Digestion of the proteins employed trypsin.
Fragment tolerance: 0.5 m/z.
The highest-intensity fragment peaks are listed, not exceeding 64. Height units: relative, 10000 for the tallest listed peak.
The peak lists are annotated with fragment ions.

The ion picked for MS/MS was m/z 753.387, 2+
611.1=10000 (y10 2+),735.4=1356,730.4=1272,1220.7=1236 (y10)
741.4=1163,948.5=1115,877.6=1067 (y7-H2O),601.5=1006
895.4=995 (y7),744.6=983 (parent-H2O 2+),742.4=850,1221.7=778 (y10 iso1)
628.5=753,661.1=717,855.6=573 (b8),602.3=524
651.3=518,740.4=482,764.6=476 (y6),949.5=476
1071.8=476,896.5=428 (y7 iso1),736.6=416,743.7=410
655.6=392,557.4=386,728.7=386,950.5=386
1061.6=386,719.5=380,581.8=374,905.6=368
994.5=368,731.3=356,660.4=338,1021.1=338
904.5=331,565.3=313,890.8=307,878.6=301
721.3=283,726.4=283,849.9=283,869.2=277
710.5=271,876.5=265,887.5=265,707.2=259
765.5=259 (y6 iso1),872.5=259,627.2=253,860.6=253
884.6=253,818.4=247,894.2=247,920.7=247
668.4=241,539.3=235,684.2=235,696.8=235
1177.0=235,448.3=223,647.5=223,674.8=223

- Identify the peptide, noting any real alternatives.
  #1 GEVPEVMLNNLYK	secure, 99%